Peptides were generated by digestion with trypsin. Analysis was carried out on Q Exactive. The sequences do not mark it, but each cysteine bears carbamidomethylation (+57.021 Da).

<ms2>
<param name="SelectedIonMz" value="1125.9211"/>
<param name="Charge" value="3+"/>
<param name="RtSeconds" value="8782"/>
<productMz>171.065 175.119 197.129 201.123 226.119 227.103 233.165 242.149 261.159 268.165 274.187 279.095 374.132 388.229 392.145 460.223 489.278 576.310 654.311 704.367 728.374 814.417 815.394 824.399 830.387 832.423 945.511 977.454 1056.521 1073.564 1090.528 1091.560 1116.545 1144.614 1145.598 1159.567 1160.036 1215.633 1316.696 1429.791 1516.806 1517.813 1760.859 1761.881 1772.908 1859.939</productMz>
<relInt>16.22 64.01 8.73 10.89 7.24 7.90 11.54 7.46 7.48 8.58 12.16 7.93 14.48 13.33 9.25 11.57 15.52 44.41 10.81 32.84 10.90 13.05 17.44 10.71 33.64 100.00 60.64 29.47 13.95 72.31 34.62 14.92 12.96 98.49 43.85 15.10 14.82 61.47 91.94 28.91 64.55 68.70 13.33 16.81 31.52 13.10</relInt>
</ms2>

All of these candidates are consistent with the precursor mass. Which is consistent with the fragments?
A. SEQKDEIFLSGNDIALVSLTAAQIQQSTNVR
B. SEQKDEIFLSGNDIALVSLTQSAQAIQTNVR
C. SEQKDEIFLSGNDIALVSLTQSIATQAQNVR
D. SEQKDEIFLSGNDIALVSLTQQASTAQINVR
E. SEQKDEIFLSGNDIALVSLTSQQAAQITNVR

A; SEQKDEIFLSGNDIALVSLTAAQIQQSTNVR. Matched b and y ions by option: 20 for A, 14 for B, 13 for C, 13 for D and 14 for E.

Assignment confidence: 0.99
Ion assignments:
- 175.119: y1
- 201.123: internal LS
- 233.165: internal IF-CO
- 242.149: internal QI
- 261.159: internal IF
- 274.187: y2
- 374.132: internal SGND
- 388.229: y3
- 489.278: y4
- 576.310: y5
- 704.367: y6
- 814.417: y7-H2O
- 815.394: y7-NH3
- 824.399: b15^2
- 830.387: b7
- 832.423: y7
- 945.511: y8
- 977.454: b8
- 1073.564: y9
- 1090.528: b9
- 1091.560: y21-NH3^2
- 1144.614: y10
- 1159.567: b10-H2O
- 1215.633: y11
- 1316.696: y12
- 1429.791: y13
- 1516.806: y14
- 1517.813: y14 iso1
- 1760.859: b16
- 1859.939: b17